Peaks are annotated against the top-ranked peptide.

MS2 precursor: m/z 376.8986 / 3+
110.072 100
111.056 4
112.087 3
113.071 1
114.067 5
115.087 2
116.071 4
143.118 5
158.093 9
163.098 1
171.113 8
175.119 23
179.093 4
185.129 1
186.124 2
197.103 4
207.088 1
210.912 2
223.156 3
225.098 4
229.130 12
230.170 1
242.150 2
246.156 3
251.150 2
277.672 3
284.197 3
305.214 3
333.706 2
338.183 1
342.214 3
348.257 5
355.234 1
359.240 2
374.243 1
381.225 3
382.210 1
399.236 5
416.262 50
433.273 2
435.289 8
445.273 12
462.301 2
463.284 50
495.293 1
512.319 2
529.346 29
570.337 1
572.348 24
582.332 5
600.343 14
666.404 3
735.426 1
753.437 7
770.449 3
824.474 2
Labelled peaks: y1 +R 175.119, y2 +A 246.156, y3 +L 359.240, y4 +G 416.262, y5 +L 529.346, y6 +H 666.404, y6^2 333.706, y7 +S 753.437, b2 +[TMTpro]-AS 463.284, b3 +H 600.343, b5 +LG 770.449, y1-NH3 158.093, y2-NH3 229.130, y3-NH3 342.214, y4-NH3 399.236, y5-NH3 512.319, y7-H2O 735.426, b2-H2O 445.273, b3-H2O 582.332, a1 348.257, a2 435.289, a3 572.348, int LG-CO 143.118, int LG 171.113, int LA 185.129, int SH-CO 197.103, int SH-H2O 207.088, int HL-CO 223.156, int SH 225.098, int GLA 242.150, int HL 251.150, int LGL 284.197, int SHL 338.183, int LGLA 355.234, H immonium 110.072, R-NH3 immonium 112.087, cleaved tag 305.214
Call: [TMTpro]-ASHLGLAR, very strong
PTMs: a TMTpro tag on the N-terminus
Chemical formula: C43[13C]7H86N14[15N]2O13
Explained intensity: 90%
From protein: Complement C3 (C3, P01024)
Protein positions: 741-748
Measured neutral mass: 1127.674 Da
Order taken from the database: none

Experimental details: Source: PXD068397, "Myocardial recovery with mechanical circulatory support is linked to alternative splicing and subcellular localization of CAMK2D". Biological source: Homo sapiens. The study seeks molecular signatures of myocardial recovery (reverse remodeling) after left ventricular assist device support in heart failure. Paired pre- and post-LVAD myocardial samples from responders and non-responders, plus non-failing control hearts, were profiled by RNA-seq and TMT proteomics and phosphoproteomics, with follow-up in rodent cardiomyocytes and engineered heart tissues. Protease used: trypsin. Acquisition instrument: Q Exactive HF-X. Where isotope peaks gave a fragment's charge, it was converted to its singly charged m/z.